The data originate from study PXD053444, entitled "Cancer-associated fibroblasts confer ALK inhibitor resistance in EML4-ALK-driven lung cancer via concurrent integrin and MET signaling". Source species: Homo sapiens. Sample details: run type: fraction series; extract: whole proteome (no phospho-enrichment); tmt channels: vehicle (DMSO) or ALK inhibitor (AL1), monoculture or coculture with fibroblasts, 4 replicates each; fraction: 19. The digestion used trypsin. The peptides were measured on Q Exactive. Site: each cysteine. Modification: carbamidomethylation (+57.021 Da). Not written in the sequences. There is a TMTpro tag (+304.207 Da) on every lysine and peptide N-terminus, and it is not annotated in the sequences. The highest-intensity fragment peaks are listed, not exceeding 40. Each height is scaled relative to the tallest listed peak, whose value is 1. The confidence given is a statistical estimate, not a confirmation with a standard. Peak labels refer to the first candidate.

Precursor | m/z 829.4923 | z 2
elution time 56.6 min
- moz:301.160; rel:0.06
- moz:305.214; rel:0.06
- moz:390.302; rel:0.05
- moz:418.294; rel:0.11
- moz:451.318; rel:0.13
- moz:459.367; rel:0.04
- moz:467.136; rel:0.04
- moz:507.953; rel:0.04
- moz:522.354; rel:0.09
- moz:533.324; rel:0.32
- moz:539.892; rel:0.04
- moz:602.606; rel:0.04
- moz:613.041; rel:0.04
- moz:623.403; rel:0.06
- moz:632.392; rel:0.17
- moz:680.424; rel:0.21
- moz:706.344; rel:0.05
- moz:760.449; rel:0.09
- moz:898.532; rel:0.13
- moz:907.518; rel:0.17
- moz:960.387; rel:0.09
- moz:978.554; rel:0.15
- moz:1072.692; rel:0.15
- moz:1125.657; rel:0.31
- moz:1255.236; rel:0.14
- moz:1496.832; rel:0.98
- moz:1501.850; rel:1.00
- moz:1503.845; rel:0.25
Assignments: 451.318 y_1 | 522.354 y_2 | 623.403 y_3 | 680.424 y_4 | 898.532 y_6 | 1125.657 y_8 | 418.294 b_1 | 533.324 b_2 | 632.392 b_3 | 760.449 b_4 | 907.518 b_5 | 978.554 b_6 | 390.302 a_1 | 305.214 intact tag
Likeliest peptide: LDVQFAGTAK (99%)
Elemental formula: C63[13C]14H126N14[15N]4O21
Error: +0.3 ppm
Explained intensity: 41%
Bond coverage: 9 of 9
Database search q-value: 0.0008
Protein match: Filamin-C (FLNC, Q14315)
Organism: Homo sapiens